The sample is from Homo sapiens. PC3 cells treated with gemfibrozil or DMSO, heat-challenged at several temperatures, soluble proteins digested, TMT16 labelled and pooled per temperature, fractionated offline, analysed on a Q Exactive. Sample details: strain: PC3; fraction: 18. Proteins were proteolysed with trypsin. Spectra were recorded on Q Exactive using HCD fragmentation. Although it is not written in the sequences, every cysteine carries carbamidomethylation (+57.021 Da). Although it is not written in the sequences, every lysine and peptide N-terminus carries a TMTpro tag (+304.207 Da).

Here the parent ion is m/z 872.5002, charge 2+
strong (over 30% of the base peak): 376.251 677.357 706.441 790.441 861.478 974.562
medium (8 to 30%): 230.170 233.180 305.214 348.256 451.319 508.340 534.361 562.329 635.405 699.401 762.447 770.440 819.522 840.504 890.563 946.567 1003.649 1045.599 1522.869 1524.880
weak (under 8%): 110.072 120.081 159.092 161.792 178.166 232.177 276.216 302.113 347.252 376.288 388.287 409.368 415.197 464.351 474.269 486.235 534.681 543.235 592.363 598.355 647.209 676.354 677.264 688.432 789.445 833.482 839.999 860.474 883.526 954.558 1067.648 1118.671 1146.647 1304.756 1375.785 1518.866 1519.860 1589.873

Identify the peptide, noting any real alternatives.
AWDIAIATM(ox)K
Estimated confidence: 0.99
Other contenders: n/a

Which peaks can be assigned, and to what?
b(3) at 677.357, b(5) at 861.478, b(1) at 376.251, b(4) at 790.441, y(4)-CH4SO at 706.441, b(6) at 974.562, y(1) at 451.319, a(1) at 348.256, intact tag at 305.214, y(3)-CH4SO at 635.405, b(2) at 562.329, y(6)-CH4SO at 890.563, b(7) at 1045.599, y(5)-CH4SO at 819.522, y(4) at 770.440, p-CH4SO(2+) at 840.504, a(6) at 946.567, a(4) at 762.447, y(7)-CH4SO at 1003.649, y(3) at 699.401, b(8) at 1146.647, y(8)-CH4SO at 1118.671, y(9)-CH4SO at 1304.756, immonium W at 159.092, y(6) at 954.558, a(5) at 833.482, y(5) at 883.526, internal-WDI at 415.197, y(2) at 598.355, internal-WD at 302.113, internal-WDIA at 486.235, y(7) at 1067.648